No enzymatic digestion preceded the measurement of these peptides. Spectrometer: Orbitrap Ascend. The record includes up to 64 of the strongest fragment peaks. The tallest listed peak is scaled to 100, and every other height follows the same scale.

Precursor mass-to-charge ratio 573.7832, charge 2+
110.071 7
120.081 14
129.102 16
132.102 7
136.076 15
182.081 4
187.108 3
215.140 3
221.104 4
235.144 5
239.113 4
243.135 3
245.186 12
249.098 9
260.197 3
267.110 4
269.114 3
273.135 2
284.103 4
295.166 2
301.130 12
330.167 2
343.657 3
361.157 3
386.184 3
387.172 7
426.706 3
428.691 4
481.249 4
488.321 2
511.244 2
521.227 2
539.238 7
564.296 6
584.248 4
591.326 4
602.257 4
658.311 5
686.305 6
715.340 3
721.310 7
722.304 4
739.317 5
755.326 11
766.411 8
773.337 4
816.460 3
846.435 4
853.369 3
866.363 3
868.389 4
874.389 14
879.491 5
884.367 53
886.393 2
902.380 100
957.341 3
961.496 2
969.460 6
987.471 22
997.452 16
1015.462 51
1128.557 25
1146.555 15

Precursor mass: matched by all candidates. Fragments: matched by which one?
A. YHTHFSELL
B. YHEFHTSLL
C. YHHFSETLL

Candidate A. b and y ions that find a matching peak: 11 for A, 6 for B and 6 for C.

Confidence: 0.99
Peak identities: 110.071 (immonium H), 120.081 (immonium F), 132.102 (y(1)), 136.076 (immonium Y), 215.140 (internal EL-CO), 221.104 (internal HT-H2O), 239.113 (internal HT), 243.135 (internal EL), 245.186 (y(2)), 273.135 (a(2)), 301.130 (b(2)), 330.167 (internal SEL), 343.657 (b(5) 2+), 386.184 (internal THF), 387.172 (b(6) 2+), 511.244 (a(4)), 521.227 (b(4)-H2O), 539.238 (b(4)), 658.311 (a(5)), 686.305 (b(5)), 755.326 (b(6)-H2O), 773.337 (b(6)), 846.435 (y(7)), 874.389 (a(7)), 884.367 (b(7)-H2O), 902.380 (b(7)), 987.471 (a(8)), 997.452 (b(8)-H2O), 1015.462 (b(8)), 1146.555 (precursor)